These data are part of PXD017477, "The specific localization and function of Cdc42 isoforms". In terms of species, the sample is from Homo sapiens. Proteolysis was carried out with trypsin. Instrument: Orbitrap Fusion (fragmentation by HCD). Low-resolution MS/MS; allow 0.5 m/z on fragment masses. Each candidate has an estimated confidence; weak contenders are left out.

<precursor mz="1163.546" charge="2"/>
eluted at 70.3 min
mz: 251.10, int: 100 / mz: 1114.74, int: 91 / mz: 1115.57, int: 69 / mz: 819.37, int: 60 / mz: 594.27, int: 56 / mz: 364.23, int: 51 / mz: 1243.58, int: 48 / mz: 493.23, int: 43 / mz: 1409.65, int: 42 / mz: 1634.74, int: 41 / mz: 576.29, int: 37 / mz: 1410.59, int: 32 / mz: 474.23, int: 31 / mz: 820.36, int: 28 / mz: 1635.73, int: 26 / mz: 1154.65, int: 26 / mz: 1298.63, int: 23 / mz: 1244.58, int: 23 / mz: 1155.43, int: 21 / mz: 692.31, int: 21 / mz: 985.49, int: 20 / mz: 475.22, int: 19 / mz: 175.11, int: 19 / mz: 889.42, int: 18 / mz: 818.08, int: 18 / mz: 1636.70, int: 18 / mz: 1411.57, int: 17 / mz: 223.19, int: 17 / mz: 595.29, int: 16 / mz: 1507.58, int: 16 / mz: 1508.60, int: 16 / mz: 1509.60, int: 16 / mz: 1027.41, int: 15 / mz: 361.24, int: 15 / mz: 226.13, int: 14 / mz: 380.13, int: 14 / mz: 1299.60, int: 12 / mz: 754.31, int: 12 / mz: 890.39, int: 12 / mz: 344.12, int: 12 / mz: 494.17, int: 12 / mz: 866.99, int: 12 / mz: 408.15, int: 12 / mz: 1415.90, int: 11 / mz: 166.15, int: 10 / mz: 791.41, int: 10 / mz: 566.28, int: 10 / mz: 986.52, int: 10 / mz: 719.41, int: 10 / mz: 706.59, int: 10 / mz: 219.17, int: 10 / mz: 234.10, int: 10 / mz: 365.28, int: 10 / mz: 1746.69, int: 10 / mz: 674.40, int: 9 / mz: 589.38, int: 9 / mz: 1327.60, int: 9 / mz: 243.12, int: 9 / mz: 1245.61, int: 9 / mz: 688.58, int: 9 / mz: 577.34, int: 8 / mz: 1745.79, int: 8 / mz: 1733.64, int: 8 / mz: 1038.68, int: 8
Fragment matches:
175.11  y1 +R
361.24  y2 +W
474.23  y3 +I
589.38  y4 +D
889.42  y8
1243.58  y11 +PQE
1410.59  y12 +S(+79.97)
1507.58  y13 +P
754.31  y13^2
1635.73  y14 +Q
866.99  y15^2 +P
1038.68  y18^2 +LET
251.10  b2 +LH
364.23  b3 +L
493.23  b4 +E
594.27  b5 +T
819.37  b7 +PQ
719.41  b12^2
344.12  y2-NH3
1409.65  y13-H3PO4
1634.74  y15-H3PO4
234.10  b2-NH3
576.29  b5-H2O
985.49  b9-H3PO4
223.19  a2
566.28  a5
791.41  a7
1114.74  p-H3PO4^2
1154.65  p-H2O^2
365.28  b3 isotope
494.17  b4 isotope
577.34  b5-H2O isotope
595.29  b5 isotope
820.36  b7 isotope
890.39  y8 isotope
986.52  b9-H3PO4 isotope
1244.58  y11 isotope
1411.57  y12 isotope
1508.60  y13 isotope
1636.70  y14 isotope
Matches:
* LHLETPQPS(+79.97)PQEGGSVDIWR (98%)
Modifications: phosphorylation on S9; Theoretical neutral mass: 2325.0791 Da; Explained intensity: 74%; Bond coverage: 13 of 19; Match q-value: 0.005; Precursor neutral mass: 2325.077 Da